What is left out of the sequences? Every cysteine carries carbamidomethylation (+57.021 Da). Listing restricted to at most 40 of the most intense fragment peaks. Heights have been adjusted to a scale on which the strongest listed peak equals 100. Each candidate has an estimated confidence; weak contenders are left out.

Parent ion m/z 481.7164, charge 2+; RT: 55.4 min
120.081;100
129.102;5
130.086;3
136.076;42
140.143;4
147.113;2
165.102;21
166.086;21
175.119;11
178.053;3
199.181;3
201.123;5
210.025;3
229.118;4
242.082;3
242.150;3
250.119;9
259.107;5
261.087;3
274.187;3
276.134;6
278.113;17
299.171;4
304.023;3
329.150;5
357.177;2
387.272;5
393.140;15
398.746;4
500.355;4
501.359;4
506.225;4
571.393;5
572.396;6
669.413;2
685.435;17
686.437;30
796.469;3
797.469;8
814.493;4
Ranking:
#1 NYDIQYF | 0.95
Mods: none
Error: +0.1 ppm
Backbone bonds with an ion: 5 of 6
Source protein: Arginase-2, mitochondrial (ARG2, P78540)
Taxon: Homo sapiens
Measured neutral mass: 961.418 Da
Residues the ladder does not order: N1-Y2
Peak identities:
F immonium	120.081
Y immonium	136.076
y1	166.086
DI-CO internal	201.123
DI internal	229.118
IQ internal	242.150
a2	250.119
b2-NH3	261.087
b2	278.113
y2	329.150
DIQ internal	357.177
b3	393.140
b4	506.225

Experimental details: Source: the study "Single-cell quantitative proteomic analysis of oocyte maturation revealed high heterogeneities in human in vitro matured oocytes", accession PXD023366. Species sampled: Homo sapiens. Experimental condition: material: oocyte (single cell); time: metaphase II; treatment: in vivo maturation. Protein digestion was performed with trypsin. Instrument used: Q Exactive HF. Fragmentation used: HCD.